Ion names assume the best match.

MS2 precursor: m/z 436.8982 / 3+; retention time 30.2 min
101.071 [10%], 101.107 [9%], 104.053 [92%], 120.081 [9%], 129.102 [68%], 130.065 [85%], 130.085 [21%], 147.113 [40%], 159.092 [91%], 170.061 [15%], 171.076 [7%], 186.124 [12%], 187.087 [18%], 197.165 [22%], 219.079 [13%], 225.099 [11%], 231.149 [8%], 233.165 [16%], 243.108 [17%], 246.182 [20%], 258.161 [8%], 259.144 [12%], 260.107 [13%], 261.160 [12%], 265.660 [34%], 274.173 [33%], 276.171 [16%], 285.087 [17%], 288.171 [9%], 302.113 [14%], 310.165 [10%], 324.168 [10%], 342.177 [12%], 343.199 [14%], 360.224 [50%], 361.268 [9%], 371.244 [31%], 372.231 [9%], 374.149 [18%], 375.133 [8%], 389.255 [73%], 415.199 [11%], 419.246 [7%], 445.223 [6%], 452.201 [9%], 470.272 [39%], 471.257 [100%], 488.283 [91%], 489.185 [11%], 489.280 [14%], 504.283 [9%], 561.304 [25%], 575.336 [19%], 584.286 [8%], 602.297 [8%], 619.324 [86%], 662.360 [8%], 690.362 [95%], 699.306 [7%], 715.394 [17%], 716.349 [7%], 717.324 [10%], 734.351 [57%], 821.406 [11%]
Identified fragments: 147.113 y1, 246.182 y2, 360.224 y3, 488.283 y4, 619.324 y5, 310.165 y5 2+, 734.351 y6, 276.171 b2, 389.255 b3, 575.336 b4, 288.171 b4 2+, 690.362 b5, 821.406 b6, 129.102 y1-H2O, 130.085 y1-NH3, 343.199 y3-NH3, 470.272 y4-H2O, 471.257 y4-NH3, 602.297 y5-NH3, 717.324 y6-NH3, 452.201 y7-NH3 2+, 258.161 b2-H2O, 259.144 b2-NH3, 371.244 b3-H2O, 372.231 b3-NH3, 186.124 b3-H2O 2+, 101.107 a1, 233.165 int. FI-CO, 243.108 int. QN, 260.107 int. MQ, 261.160 int. FI, 302.113 int. WD, 342.177 int. QNV, 374.149 int. MQN, 375.133 int. DMQ, 415.199 int. IWD, 101.071 imm. Q, 104.053 imm. M, 120.081 imm. F, 159.092 imm. W
Peptide: KFIWDMQNVK, confident
Mods: none
Elemental formula: C61H93N15O15S
Monoisotopic mass: 1307.6696 Da
Bond coverage: 8 of 9
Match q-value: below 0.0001
Protein: Putative aminopeptidase (Celly_0601, F0RAP3)
Organism: Cellulophaga lytica
Measured neutral mass: 1307.673 Da
Residues the ladder does not order: K1-F2

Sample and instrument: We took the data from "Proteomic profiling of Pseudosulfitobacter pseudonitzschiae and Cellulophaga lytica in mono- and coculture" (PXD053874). The study covers Cellulophaga lytica and Pseudosulfitobacter pseudonitzschiae. Protein digestion was performed with trypsin. The mass spectrometer used was Orbitrap Exploris 480, with HCD as the fragmentation method.